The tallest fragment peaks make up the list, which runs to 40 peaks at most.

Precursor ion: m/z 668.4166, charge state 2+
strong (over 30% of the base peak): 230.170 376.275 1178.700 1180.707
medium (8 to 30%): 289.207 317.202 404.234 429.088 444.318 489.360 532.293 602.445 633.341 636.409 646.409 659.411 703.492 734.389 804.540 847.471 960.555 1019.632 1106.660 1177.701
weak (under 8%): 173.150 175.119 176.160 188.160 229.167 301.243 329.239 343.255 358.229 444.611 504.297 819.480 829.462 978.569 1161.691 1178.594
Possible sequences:
* (tmt)-SSQTTLLK(tmt)	very strong, 99%
PTMs: a TMT 6/10/11-plex tag on the N-terminus and a TMT 6/10/11-plex tag on K8
Explained intensity: 61%
Source protein: Receptor expression-enhancing protein 6 (Reep6, Q5XI60)
Precursor neutral mass: 1334.819 Da
Stretches of unproven order: none
Ions assigned:
intact tag: 230.170
y1: 376.275
y2: 489.360
b6: 847.471
b5: 734.389
b7: 960.555
y5: 804.540
y4: 703.492
b3: 532.293
b4: 633.341
parent-H2O^2: 659.411
y3: 602.445
b1: 317.202
a1: 289.207
b2: 404.234
y7: 1019.632
a3: 504.297
b6-H2O: 829.462
a6: 819.480

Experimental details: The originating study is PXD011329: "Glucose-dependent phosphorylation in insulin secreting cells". Organism(s): Rattus norvegicus. Recorded for this sample: strain: INS-1E; material: cell lysate; medium: Krebs-Ringer bicarbonate HEPES buffer; multiplexed conditions: high glucose 16.7 mM and low glucose 2.5 mM at 5, 30 and 60 min. Proteins were proteolysed with trypsin. Note that the instrument was LTQ Orbitrap Elite.